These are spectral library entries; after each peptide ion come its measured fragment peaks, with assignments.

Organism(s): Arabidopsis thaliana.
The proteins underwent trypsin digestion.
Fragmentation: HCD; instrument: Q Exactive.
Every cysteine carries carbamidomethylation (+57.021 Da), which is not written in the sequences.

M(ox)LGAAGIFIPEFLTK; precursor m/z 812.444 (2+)
120.081|156 [imm. F]; 129.102|51 [y1-H2O+]
130.065|36; 130.087|33 [y1-NH3+]
136.075|130; 141.102|26
147.112|52 [y1+]; 155.081|30
159.078|27; 159.091|100
169.133|116; 175.119|51
197.128|66 [b2-CH4SO+]; 201.123|25
226.119|26; 227.103|48 [internal PE]
233.131|537 [a2+]; 233.159|36
242.148|37 [internal LGA]; 248.160|66 [y2+]
252.133|37; 254.149|70 [b3-CH4SO+]
261.126|460 [b2+]; 300.393|37
313.188|27 [internal LGAA]; 318.146|306 [b3+]
322.050|26; 325.188|84 [b4-CH4SO+]
341.182|32; 344.161|34
347.138|30; 361.189|63 [a4+]
361.244|66 [y3+]; 363.186|25
374.170|119 [internal PEF]; 386.210|34
389.181|203 [b4+]; 396.225|125 [b5-CH4SO+]
410.093|57; 432.228|55 [a5+]
453.244|84 [b6-CH4SO+]; 459.260|50
460.221|170 [b5+]; 487.254|103 [internal FIPE]
489.266|26 [y8-NH3++]; 495.181|26
508.313|134 [y4+]; 510.249|28
517.248|58 [b6+]; 523.177|41
524.173|25; 528.300|30
566.331|54 [b7-CH4SO+]; 570.292|39
573.310|90; 586.271|24
588.300|66 [internal PEFLT]; 602.338|42
612.312|27 [b7-H2O+]; 615.274|71
616.286|63; 628.286|93
630.334|63 [b7+]; 677.260|203
678.265|883; 686.396|39
694.258|24; 698.412|32
713.393|25 [b8-CH4SO+]; 716.391|41 [y6-H2O+]
734.406|999 [y6+]; 747.408|27
748.403|33; 776.848|67
777.391|50 [b8+]; 781.375|43
794.867|30; 804.430|27
814.442|43; 826.471|36
839.457|47; 847.492|164 [y7+]
848.480|57; 891.482|28
913.390|37; 942.511|54
986.528|33; 987.531|74 [b10+]
994.560|352 [y8+]; 1099.444|30
1100.614|31; 1107.629|63 [y9+]
1116.494|32; 1117.471|33
1164.669|311 [y10+]; 1166.641|30
1235.698|206 [y11+]; 1306.735|82 [y12+]
1307.704|42; 1363.763|180 [y13+]
Certainty: confident, 99%

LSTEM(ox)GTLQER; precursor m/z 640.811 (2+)
127.086|122; 129.102|63
130.086|46; 147.112|97
155.081|65; 155.117|250
169.060|118; 171.076|65
173.128|203 [a2+]; 175.119|264 [y1+]
183.112|57 [b2-H2O+]; 185.092|66
198.087|58; 201.123|216 [b2+]
203.102|137; 213.086|75
216.098|61; 230.077|53
231.098|187; 242.115|52
259.074|54; 266.148|65
277.084|91; 283.102|234
284.159|218 [b3-H2O+]; 295.092|68
300.119|75; 304.161|237 [y2+]
310.141|112; 311.141|53
352.124|65; 368.157|63
378.129|54 [internal TEM(ox)]; 381.103|100
393.706|50 [y7-CH4SO++]; 398.130|387
400.130|80; 417.198|48 [y7-NH3++]
421.174|101; 423.179|46
425.707|127 [y7++]; 426.194|107
432.219|285 [y3+]; 434.198|51
439.185|73; 448.698|103
466.195|60; 472.217|55
483.216|55; 484.210|62
493.154|62; 499.748|97
508.751|68 [y9-CH4SO++]; 512.210|68
513.737|73; 523.222|68
531.747|166 [y9-H2O++]; 540.750|62 [y9++]
545.303|297 [y4+]; 552.271|71
586.225|107; 587.221|91
588.218|176; 594.937|49
597.261|82; 608.809|78 [parent-CH4SO++]
623.264|215; 632.279|78
646.349|140 [y5+]; 685.282|77
686.270|114; 687.289|128
703.372|999 [y6+]; 749.287|116
750.282|202; 751.283|395
781.330|138; 782.323|54
786.412|321 [y7-CH4SO+]; 799.352|68
804.391|106; 805.394|215
850.230|46; 850.406|667 [y7+]
863.372|57; 864.365|139
896.388|402; 915.447|197 [y8-CH4SO+]
961.427|62; 979.443|307 [y8+]
983.404|57; 1016.502|140 [y9-CH4SO+]
1017.491|63; 1026.461|75
1040.431|94; 1080.498|209 [y9+]
1090.469|64; 1103.521|101
1127.468|141; 1167.526|141 [y10+]
Certainty: confident, 99%

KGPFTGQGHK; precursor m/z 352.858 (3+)
120.081|999 [imm. F]; 127.086|210 [internal GP-CO]
129.066|46; 129.102|832 [y1-H2O+]
130.050|45; 130.086|188 [y1-NH3+]
136.076|82; 140.142|52
141.066|46 [internal TG-H2O]; 141.102|49
145.097|89; 147.113|202 [y1+]
155.081|297 [internal GP]; 157.134|44
158.092|68; 159.076|62 [internal TG]
167.093|70 [internal GH-CO]; 168.114|37 [b2-H2O+]
169.097|137 [b2-NH3+]; 173.092|115
173.128|75; 175.118|260
181.134|60; 183.112|42
186.123|51 [b2+]; 193.115|95
195.088|226 [internal GH]; 197.129|91
199.108|35; 201.086|46
201.629|141; 211.853|51
213.101|45; 217.134|76 [internal PF-CO]
226.617|88 [y4-NH3++]; 232.140|87
238.155|80; 243.147|64
244.166|96; 245.128|70 [internal PF]
248.631|116; 254.950|42
257.144|117 [b5-H2O++]; 262.148|37
263.143|59; 263.640|108 [y5++]
266.174|232; 272.143|39
272.172|198; 282.155|45
283.175|52 [b3+]; 284.035|36
284.172|99 [y2+]; 291.488|37
300.133|60; 302.150|108 [internal GPF]
306.120|43; 306.156|100
307.099|43; 314.163|51 [y6++]
319.626|55; 322.022|45
329.323|128; 341.193|271 [y3+]
346.179|72; 347.179|158 [parent-NH3+++]
370.184|58; 380.166|84 [internal GQGH]
385.226|267; 390.208|41
391.718|66; 398.173|48
412.232|45 [b4-H2O+]; 413.219|198 [b4-NH3+]
414.213|81; 417.246|39
427.234|83; 430.244|321 [b4+]
435.199|98; 436.224|49 [y8++]
447.210|43 [b9-NH3++]; 452.232|235 [y4-NH3+]
453.220|53; 455.727|70 [b9++]
464.733|70 [y9++]; 465.244|49
469.253|105 [y4+]; 491.233|83
508.262|61; 509.246|134 [y5-NH3+]
513.279|97 [b5-H2O+]; 526.272|513 [y5+]
529.236|113; 533.269|138
588.315|41 [b6+]; 605.341|59
610.295|44 [y6-NH3+]; 627.325|216 [y6+]
756.379|59 [b8-NH3+]; 774.386|133 [y7+]
Certainty: confident, 99%

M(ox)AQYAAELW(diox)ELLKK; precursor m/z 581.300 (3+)
120.081|644; 127.087|71
129.066|71; 129.102|240 [y1-H2O+]
130.086|59 [y1-NH3+]; 133.086|42
136.076|143 [imm. Y]; 143.118|107
147.113|124 [y1+]; 157.076|80
159.077|35; 159.092|55 [imm. W]
171.113|138; 174.055|106
175.087|57; 175.119|45
182.081|46; 183.149|37
185.092|41; 191.085|236 [a2+]
199.180|46; 200.103|39
201.087|59; 203.103|76
207.113|54; 216.098|173
219.080|96 [b2+]; 230.113|66
233.165|46; 235.108|42
238.082|36; 242.138|56
242.187|39; 247.106|33
261.159|42; 264.134|44
267.148|79; 275.208|122 [y2+]
283.141|58 [b3-CH4SO+]; 284.197|80
286.138|68; 292.130|36
295.144|51; 296.148|55
300.099|33; 318.181|48
319.185|54; 320.131|39
326.174|38; 346.140|51
347.137|110 [b3+]; 363.166|53 [internal AQY]
366.144|999; 373.152|76
386.214|48; 388.293|73 [y3+]
403.159|38; 410.172|70
411.172|159; 453.180|49
461.202|65 [internal ELW(diox)]; 481.172|42
481.284|94 [y7++]; 483.267|515
501.375|54 [y4+]; 510.201|40 [b4+]
517.241|52 [b5-CH4SO+]; 534.970|404
535.612|37; 536.805|56 [y8-H2O++]
536.946|89; 545.810|50 [y8++]
550.230|97; 552.980|86
554.622|34; 559.965|65 [parent-CH4SO+++]
560.300|77 [parent-CH4SO+++ isotope]; 563.817|42
588.279|80 [b6-CH4SO+]; 594.361|36
595.347|40; 596.350|77
612.387|37; 616.846|96 [y10++]
630.419|96 [y5+]; 671.366|33
698.386|97 [y11++]; 717.318|102 [b7-CH4SO+]
753.402|74 [y12-H2O++]; 753.899|133 [y12-NH3++]
785.413|33; 786.413|52
802.919|35; 803.418|47
831.450|56 [y6-NH3+]; 848.487|152 [y6+]
961.568|169 [y7+]; 1090.616|88 [y8+]
1161.645|114 [y9+]; 1232.691|80 [y10+]
Certainty: probable, 90%

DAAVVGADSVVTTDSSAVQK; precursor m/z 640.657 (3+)
120.081|72; 129.102|148 [y1-H2O+]
130.086|78 [y1-NH3+]; 136.075|189
143.117|193; 147.112|102 [y1+]
152.070|167; 157.097|51
159.076|219 [a2+]; 159.092|54
171.112|146; 173.128|54
175.120|118; 180.065|67
186.123|290; 187.071|502 [b2+]
187.107|53; 187.144|52
201.123|78; 203.102|48
207.112|74; 213.086|96
214.118|117; 215.139|90
219.116|67; 223.107|339
228.134|66 [internal VGA]; 235.144|88
242.149|47 [internal AAV]; 243.133|133
244.092|63 [internal GAD]; 244.165|418
247.110|53; 251.102|419
257.161|51 [y2-H2O+]; 258.108|999 [b3+]
258.143|82 [y2-NH3+]; 263.138|62
265.155|58; 268.164|62
275.170|120 [y2+]; 313.114|50
314.170|90; 318.148|170
329.182|120 [a4+]; 343.161|154 [internal VGAD]
357.176|500 [b4+]; 363.180|77
364.186|123; 372.167|62
374.239|75 [y3+]; 384.188|60
395.155|55; 396.176|95
402.198|52; 412.180|130
430.192|133; 444.217|49
445.274|61 [y4+]; 456.244|140 [b5+]
492.224|82; 493.230|97
498.339|96; 511.250|105
529.260|96; 532.310|64 [y5+]
543.234|59; 584.302|54 [b7+]
594.933|78; 602.273|111
606.310|57; 619.339|198 [y6+]
628.328|55; 672.280|53
707.343|72; 715.357|139
717.351|51; 733.365|76
734.365|377 [y7+]; 768.348|96 [b9-H2O+]
786.388|302; 791.343|91
835.414|338 [y8+]; 861.423|115
862.423|164; 867.419|76 [b10-H2O+]
900.440|62; 915.440|272
936.460|567 [y9+]; 960.488|81
961.494|181; 1017.502|105
1018.483|49; 1028.523|177
1035.527|398 [y10+]; 1044.528|50
1048.465|48; 1066.480|248
1108.524|48; 1134.587|52 [y11+]
Certainty: confident, 99%